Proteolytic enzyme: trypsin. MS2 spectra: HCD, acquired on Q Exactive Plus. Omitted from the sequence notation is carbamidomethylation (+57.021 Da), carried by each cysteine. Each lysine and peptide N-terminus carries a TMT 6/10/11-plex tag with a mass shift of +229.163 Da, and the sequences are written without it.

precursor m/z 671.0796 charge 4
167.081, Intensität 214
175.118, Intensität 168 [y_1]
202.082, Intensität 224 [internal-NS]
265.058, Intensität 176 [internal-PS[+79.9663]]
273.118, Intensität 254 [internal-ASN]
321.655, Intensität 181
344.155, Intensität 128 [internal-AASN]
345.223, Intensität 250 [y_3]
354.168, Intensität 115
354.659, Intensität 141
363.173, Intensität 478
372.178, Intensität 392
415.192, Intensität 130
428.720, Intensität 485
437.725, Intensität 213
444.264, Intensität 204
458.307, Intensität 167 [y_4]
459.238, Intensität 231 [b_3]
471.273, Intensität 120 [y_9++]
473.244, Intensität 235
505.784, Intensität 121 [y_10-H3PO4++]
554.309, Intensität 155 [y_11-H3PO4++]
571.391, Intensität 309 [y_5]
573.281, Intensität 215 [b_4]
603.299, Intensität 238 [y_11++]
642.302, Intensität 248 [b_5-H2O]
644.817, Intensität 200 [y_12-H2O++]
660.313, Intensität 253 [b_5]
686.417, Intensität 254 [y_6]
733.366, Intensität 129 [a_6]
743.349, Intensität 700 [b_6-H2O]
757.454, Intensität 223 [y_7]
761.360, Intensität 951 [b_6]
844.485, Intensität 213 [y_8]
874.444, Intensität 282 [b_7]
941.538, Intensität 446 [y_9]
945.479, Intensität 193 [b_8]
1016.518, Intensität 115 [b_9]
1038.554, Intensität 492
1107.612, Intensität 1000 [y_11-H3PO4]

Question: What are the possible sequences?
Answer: GGDNSTIAASNASTPS[+79.9663]PSADLLGLR - almost certain